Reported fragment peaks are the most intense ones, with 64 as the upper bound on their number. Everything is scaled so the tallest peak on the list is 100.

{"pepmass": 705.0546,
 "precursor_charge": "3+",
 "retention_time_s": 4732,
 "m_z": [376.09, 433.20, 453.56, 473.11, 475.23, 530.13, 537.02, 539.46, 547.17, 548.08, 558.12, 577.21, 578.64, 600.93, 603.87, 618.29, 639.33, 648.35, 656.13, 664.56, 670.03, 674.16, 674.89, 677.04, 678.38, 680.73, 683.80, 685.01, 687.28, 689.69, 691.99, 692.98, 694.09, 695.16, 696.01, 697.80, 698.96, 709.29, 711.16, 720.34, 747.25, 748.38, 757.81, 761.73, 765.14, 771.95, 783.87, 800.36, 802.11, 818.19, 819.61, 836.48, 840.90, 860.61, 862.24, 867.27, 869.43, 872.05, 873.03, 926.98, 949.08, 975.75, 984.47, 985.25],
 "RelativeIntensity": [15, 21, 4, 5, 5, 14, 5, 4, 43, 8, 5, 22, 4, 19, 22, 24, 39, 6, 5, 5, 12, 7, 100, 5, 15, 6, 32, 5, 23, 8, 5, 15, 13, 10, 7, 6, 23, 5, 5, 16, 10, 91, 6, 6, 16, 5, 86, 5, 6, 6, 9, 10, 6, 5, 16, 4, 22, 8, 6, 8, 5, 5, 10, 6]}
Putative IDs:
1. [TMT6plex]-TFVPQFQEAAFANGK[TMT6plex]	0.99
Modified residues: a TMT 6/10/11-plex tag on the N-terminus and a TMT 6/10/11-plex tag on K15
Formula: C93[13C]8H151N21[15N]2O26
Monoisotopic mass: 2112.1410 Da
Precursor mass error: +0.5 ppm
Bonds covered: 9 of 14
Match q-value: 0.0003
Protein's organism: Mus musculus
Explained peaks:
376.09: y1
433.20: y2
530.13: b7-H2O 2+ or y3-NH3
547.17: y3
548.08: y3 isotope
577.21: b3
603.87: b8 2+
618.29: y4
639.33: b9 2+
674.89: b10 2+
698.96: p-H2O 3+
720.34: y11 2+
747.25: y5-H2O
748.38: b11 2+
783.87: b12 2+
836.48: y6
840.90: b13 2+
869.43: b14 2+

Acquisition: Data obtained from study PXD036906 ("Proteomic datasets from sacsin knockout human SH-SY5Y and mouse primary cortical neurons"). The sample was obtained from Mus musculus. Digest: trypsin. Method used for fragmentation: CID. The fragment scans are low resolution (about ±0.5 m/z).